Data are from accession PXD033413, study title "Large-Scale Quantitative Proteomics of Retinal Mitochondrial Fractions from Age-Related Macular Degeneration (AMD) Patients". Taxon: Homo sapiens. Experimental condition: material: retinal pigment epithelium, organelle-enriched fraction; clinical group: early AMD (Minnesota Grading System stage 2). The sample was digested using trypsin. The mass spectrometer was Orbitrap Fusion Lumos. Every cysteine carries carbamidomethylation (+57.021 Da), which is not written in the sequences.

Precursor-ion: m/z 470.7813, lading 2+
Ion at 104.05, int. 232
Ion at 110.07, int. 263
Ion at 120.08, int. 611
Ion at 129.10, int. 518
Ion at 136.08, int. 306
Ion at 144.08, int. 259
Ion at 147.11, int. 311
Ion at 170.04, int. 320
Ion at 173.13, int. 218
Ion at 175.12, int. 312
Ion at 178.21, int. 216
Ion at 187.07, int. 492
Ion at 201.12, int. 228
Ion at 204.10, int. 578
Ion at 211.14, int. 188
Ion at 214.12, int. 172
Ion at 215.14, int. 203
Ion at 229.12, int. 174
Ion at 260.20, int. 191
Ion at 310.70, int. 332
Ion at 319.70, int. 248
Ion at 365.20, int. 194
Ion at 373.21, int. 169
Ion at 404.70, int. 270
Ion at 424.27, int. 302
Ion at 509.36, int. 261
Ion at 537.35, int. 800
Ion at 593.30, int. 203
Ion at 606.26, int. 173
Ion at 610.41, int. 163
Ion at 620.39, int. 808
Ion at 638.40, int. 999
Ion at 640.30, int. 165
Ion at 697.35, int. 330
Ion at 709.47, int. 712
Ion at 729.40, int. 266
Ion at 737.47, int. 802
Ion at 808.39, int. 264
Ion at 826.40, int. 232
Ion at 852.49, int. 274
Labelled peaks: {"638.40": "b6", "620.39": "b6-H2O", "737.47": "b7", "537.35": "b5", "709.47": "a7", "204.10": "y2", "187.07": "y2-NH3", "310.70": "b6-H2O++", "424.27": "b4", "852.49": "y8-NH3", "509.36": "a5", "319.70": "b6++", "201.12": "int(TV)", "173.13": "int(TV-CO)", "215.14": "int(IT)", "214.12": "int(VN)", "610.41": "a6"}
Peptide: ARPVITVNA (98%)
Formula: C41H73N13O12; Precursor mass error: -2.2 ppm; Explained intensity: 55%; Bond coverage: 4 of 8; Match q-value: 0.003; From protein: Integrin alpha-V (ITGAV, P06756); Protein positions: 467-475; Taxon: Homo sapiens; Observed mass: 939.548 Da; Termini: one end was not made by the enzyme